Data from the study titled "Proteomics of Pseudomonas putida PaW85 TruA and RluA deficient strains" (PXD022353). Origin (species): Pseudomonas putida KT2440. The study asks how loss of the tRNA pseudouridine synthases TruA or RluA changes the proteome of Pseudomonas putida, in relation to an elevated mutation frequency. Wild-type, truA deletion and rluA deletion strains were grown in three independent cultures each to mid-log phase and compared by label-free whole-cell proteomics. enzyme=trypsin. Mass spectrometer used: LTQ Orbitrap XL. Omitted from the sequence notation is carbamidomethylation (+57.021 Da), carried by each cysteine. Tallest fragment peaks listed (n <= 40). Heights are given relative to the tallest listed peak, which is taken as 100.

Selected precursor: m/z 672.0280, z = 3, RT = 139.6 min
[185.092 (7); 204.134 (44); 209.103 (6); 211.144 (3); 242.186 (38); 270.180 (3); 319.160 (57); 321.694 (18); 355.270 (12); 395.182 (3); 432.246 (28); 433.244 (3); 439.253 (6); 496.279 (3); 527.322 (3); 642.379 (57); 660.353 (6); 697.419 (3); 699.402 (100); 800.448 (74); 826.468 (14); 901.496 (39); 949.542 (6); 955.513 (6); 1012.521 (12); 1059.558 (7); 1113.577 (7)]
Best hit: LKIGN(deam)GLEEGTTTGPLIDGK
Estimated probability: 0.95
Mods: deamidation on N5
Calculated monoisotopic mass: 2013.0630 Da
Share of listed intensity explained: 94%
Bond coverage: 14 of 19
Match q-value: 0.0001
Measured neutral mass: 2013.062 Da
Stretches of unproven order: L1-K2, G4-N5, G6-L7, P15-L16, G19-K20
Peak assignments:
m/z 204.13: y2
m/z 319.16: y3
m/z 432.25: y4
m/z 642.38: y6
m/z 321.69: y6 2+
m/z 699.40: y7
m/z 800.45: y8
m/z 901.50: y9
m/z 1059.56: y11
m/z 242.19: b2
m/z 355.27: b3
m/z 527.32: b5
m/z 697.42: b7
m/z 826.47: b8
m/z 955.51: b9
m/z 1012.52: b10
m/z 1113.58: b11
m/z 211.14: int PL
m/z 439.25: int PLID
m/z 496.28: int PLIDG